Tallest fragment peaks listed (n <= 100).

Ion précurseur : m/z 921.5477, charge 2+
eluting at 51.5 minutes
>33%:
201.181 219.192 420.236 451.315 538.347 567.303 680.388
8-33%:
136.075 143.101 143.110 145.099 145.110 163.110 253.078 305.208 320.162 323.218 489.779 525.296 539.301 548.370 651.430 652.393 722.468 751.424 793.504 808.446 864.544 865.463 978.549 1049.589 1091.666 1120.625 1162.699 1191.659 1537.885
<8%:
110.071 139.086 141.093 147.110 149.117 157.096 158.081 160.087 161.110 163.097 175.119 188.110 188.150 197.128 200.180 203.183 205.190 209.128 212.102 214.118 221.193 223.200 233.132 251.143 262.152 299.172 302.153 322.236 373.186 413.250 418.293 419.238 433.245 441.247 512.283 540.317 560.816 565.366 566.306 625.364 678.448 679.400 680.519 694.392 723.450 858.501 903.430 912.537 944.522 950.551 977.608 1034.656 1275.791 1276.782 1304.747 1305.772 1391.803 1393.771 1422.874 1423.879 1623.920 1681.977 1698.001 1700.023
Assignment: (itraq8)-DFIAGGIAAAISK(itraq8)
How sure: 99%
Theoretical neutral mass: 1841.0872 Da
Mass error: -3.5 ppm
Explained intensity: 51%
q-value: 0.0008
Observed mass: 1841.081 Da
Stretches of unproven order: none
Matched peaks:
214.118 → internal AAA
299.172 → internal IAGG
420.236 → b1
451.315 → y1
538.347 → y2
567.303 → b2
651.430 → y3
652.393 → a3
680.388 → b3
722.468 → y4
751.424 → b4
793.504 → y5
808.446 → b5
864.544 → y6
865.463 → b6
912.537 → p-H2O^2
950.551 → a7
978.549 → b7
1034.656 → y8
1049.589 → b8
1091.666 → y9
1120.625 → b9
1162.699 → y10
1191.659 → b10
1275.791 → y11
1304.747 → b11

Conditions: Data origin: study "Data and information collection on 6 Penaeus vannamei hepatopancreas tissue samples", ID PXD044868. The material is from Penaeus vannamei. Proteins were subjected to digestion with trypsin. Recorded on Q Exactive HF.